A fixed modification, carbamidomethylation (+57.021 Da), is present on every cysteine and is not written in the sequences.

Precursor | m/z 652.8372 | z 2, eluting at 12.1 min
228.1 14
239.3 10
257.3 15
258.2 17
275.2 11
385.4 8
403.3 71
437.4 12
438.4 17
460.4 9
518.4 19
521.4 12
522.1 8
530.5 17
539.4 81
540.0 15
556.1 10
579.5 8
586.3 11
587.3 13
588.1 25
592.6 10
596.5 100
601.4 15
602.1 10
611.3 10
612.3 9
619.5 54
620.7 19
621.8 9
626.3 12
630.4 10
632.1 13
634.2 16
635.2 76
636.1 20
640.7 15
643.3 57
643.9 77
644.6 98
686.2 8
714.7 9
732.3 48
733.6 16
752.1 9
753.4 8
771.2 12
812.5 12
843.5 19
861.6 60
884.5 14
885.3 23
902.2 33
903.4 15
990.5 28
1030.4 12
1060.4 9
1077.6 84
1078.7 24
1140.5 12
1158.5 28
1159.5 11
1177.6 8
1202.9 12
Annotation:
ion	m/z
y2	275.2
y3	403.3
y4	518.4
y5	619.5
y6	732.3
y7	861.6
y8	990.5
y9	1077.6
y9^2	539.4
y10^2	596.5
b2	228.1
b9	1030.4
b10	1158.5
y2-18	257.3
y2-17	258.2
y3-18	385.4
y5-18	601.4
y7-18	843.5
b8-18	884.5
b10-18	1140.5
precursor-18^2	643.9
y9 M+1	1078.7
b10 M+1	1159.5
Potential peptides:
1. INSEELTDKQK (prob. 0.99)
Mods: none | Formula: C54H93N15O22 | Theoretical neutral mass: 1303.6620 Da | Share of listed intensity explained: 53% | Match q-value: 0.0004 | Protein: Protein RecA (recA, A0A1F2PDI5) | Position in protein: 7-17 | Measured neutral mass: 1303.660 Da | Order not shown by the fragments: none

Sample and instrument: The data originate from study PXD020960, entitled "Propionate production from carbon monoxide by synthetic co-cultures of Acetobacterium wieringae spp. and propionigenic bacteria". Organisms in this study: Acetobacterium wieringae and Anaerotignum neopropionicum DSM 3847. The sample: strain: Acetobacterium wieringae strain JM + Anaerotignum neopropionicum DSM 3847; material: cell pellet; treatment: carbon monoxide with 20 mM acetate; medium: basal medium with 1 mM formate, 0.1 g/L yeast extract, 20 mM acetate, CO/N2/CO2 (50:30:20) headspace; time: day 4; extract: SDS lysate, in-gel trypsin digest; fraction: gel slice 2. Digestion was done with trypsin. Peptides were fragmented with CID and the spectra were recorded on LTQ Orbitrap. The fragment scans are low resolution (about ±0.5 m/z).